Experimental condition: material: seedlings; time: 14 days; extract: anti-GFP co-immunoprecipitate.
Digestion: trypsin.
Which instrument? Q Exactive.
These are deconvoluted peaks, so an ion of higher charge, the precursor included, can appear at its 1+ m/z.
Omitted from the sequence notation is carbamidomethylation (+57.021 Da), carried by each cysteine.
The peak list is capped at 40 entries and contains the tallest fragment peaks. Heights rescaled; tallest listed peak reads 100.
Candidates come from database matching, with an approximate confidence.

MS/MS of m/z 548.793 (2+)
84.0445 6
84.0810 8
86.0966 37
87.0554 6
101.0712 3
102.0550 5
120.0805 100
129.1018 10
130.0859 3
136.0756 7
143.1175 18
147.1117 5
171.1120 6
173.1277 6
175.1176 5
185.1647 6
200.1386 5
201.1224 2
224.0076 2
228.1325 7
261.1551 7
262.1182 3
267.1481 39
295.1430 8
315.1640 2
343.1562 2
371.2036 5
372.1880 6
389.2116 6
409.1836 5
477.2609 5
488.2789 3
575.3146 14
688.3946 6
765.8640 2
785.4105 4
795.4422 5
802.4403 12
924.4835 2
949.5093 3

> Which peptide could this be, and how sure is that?
FFNLSVQNK (prob. 0.99)

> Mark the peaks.
* 84.0445 = imm. Q-NH3
* 84.0810 = imm. K-NH3
* 86.0966 = imm. L/I
* 87.0554 = imm. N
* 101.0712 = imm. Q
* 120.0805 = imm. F
* 129.1018 = y1-H2O
* 130.0859 = y1-NH3
* 147.1117 = y1
* 173.1277 = internal-LS-CO
* 200.1386 = internal-NL-CO
* 201.1224 = internal-LS
* 228.1325 = internal-NL
* 261.1551 = y2
* 262.1182 = internal-FN
* 267.1481 = a2
* 295.1430 = b2
* 315.1640 = internal-NLS
* 371.2036 = y3-H2O
* 372.1880 = y3-NH3
* 389.2116 = y3
* 409.1836 = b3
* 488.2789 = y4
* 575.3146 = y5
* 688.3946 = y6
* 785.4105 = y7-NH3
* 802.4403 = y7
* 949.5093 = y8

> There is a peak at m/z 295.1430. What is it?
mz=295.1430; ion=b2; description=the first 2 residues (FF), charge 1+